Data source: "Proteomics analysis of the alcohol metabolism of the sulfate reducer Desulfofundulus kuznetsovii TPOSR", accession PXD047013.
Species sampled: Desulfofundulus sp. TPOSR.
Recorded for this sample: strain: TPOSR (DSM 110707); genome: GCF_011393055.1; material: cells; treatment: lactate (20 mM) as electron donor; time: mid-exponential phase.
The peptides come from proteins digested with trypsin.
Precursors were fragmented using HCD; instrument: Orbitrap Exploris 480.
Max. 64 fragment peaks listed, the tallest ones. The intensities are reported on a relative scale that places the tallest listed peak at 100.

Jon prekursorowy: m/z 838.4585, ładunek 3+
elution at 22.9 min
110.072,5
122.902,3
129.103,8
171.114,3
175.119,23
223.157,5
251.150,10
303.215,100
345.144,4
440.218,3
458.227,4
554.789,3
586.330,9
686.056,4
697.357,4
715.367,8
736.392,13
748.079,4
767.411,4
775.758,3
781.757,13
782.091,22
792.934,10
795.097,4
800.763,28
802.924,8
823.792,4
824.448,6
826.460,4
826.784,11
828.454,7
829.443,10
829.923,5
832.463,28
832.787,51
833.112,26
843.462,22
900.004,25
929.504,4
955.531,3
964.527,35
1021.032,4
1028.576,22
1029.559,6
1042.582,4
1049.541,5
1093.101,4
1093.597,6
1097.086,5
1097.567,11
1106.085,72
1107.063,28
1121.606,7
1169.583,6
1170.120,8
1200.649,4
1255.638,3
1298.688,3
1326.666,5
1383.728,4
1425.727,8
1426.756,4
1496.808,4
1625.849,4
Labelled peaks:
- y1 +R, 175.119
- y2 +K, 303.215
- y12 2+, 736.392
- y13 2+ +L, 792.934
- y14 2+ +T, 843.462
- y15 2+ +L, 900.004
- y16 2+ +E, 964.527
- y17 2+ +K, 1028.576
- y18 2+ +E, 1093.101
- y19 2+ +G, 1121.606
- y19 3+, 748.079
- y20 3+ +T, 781.757
- y21 2+ +G, 1200.649
- y21 3+, 800.763
- b2 +IG, 171.114
- b5 +TGE, 458.227
- b6 +K, 586.330
- b7 +E, 715.367
- b8 +L, 828.454
- b9 +T, 929.504
- b10 +L, 1042.582
- b20 2+, 1106.085
- b21 2+ +K, 1170.120
- y16-H2O 2+, 955.531
- b5-H2O, 440.218
- b7-H2O, 697.357
- b14-H2O, 1425.727
- b20-H2O 2+, 1097.086
- b20-NH3 2+, 1097.567
- parent-H2O 3+, 832.463
- parent-NH3 3+, 832.787
- NET internal, 345.144
- imm H, 110.072
- y20 3+ iso1, 782.091
- y18 2+ iso1, 1093.597
Top candidate: IGTGEKELTLGNETVLFRHDKR - 0.99
Molecular formula: C109H181N33O35
Explained intensity: 75%
Order taken from the database: G11-D20